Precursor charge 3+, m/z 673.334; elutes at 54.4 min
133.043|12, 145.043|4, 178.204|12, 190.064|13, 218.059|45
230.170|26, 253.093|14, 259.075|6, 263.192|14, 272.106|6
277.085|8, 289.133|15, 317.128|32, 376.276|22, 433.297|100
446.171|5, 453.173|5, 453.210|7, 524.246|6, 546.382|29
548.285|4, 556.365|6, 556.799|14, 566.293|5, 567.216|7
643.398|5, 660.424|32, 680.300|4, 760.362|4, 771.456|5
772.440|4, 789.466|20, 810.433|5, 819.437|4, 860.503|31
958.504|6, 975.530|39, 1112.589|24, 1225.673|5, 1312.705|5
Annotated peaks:
y1 376.276
y2 433.297
y3 546.382
y4 660.424
y5 789.466
y6 860.503
y7 975.530
y8 1112.589
y8^2 556.799
y9 1225.673
y10 1312.705
b2 218.059
b3 317.128
b4 446.171
y4-NH3 643.398
y5-H2O 771.456
y5-NH3 772.440
y7-NH3 958.504
y8-NH3^2 548.285
a1 133.043
a2 190.064
a3 289.133
int. HD 253.093
int. EM(ox)-H2O 259.075
int. EM(ox) 277.085
int. HDAE 453.173
int. SLHD 453.210
intact tag 230.170
ID: C(cam)GVEM(ox)LSLHDAENIGK(tmt) (prob. 99%)
Modifications: carbamidomethylation on C1, oxidation on M5 and a TMT 6/10/11-plex tag on K16; Elemental formula: C81[13C]4H141N22[15N]O29S2; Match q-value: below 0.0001; Protein match: Long-chain-fatty-acid--CoA ligase 5 (Acsl5, Q8JZR0); Residues: 226-241; Taxon: Mus musculus; Precursor neutral mass: 2016.980 Da

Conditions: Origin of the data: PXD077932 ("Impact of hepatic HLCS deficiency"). Sample: Mus musculus. Recorded for this sample: run type: fraction series; material: liver; genotype: Hlcs floxed; time: 24 h fasted; tmt mix: eGFP-injected control and iCre-injected Hlcs liver knockout; fraction: 24. Digestion enzyme: trypsin. Precursors were fragmented using HCD; instrument: Orbitrap Fusion Lumos.